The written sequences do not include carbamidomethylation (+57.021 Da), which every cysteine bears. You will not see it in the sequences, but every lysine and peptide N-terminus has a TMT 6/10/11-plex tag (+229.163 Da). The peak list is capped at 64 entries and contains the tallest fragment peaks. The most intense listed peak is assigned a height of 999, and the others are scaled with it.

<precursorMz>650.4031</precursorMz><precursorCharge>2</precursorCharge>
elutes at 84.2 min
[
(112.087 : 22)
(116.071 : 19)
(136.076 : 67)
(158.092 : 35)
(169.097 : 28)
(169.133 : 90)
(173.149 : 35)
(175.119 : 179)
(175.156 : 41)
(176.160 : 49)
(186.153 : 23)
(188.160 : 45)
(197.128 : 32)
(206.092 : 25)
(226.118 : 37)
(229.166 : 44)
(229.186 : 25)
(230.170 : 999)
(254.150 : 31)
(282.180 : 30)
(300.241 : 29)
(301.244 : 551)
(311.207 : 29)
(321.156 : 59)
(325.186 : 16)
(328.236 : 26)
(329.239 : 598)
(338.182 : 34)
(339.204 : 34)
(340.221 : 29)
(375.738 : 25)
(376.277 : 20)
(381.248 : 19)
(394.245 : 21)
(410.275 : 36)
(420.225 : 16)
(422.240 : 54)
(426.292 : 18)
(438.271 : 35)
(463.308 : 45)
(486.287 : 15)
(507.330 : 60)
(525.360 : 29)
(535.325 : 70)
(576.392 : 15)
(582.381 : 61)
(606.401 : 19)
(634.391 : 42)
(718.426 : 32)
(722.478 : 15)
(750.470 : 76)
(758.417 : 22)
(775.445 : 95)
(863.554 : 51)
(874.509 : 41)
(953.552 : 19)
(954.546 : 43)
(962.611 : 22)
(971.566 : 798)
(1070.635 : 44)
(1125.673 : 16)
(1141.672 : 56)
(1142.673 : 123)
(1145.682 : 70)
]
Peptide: VPVGPALVYR
Reliability: 99%
Modifications: only the fixed ones | Elemental formula: C59[13C]4H103N14[15N]O14 | Matched intensity: 80% | Organism: Canis lupus | Residues the ladder does not order: P5-A6
Annotation: 112.087 immonium R-NH3, 136.076 immonium Y, 158.092 y(1)-NH3, 169.097 int PA, 169.133 int PV-CO, 175.119 y(1), 197.128 int PV, 226.118 int GPA, 230.170 whole tag, 254.150 int PVG, 282.180 int PAL, 301.244 a(1), 321.156 y(2)-NH3, 325.186 int VGPA, 329.239 b(1), 338.182 y(2), 339.204 int GPAL, 381.248 int PALV, 420.225 y(3)-NH3, 422.240 int PVGPA, 426.292 b(2), 486.287 y(9)(2+), 525.360 b(3), 535.325 int PVGPAL, 582.381 b(4), 718.426 y(6), 722.478 a(6), 750.470 b(6), 758.417 y(7)-NH3, 775.445 y(7), 863.554 b(7), 874.509 y(8), 954.546 y(9)-NH3, 971.566 y(9)

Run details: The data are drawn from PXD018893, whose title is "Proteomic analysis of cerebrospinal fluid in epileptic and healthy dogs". Source organism: Canis lupus familiaris. Experimental condition: material: cerebrospinal fluid. Digestion of the proteins employed trypsin. For these measurements the instrument was Q Exactive Plus.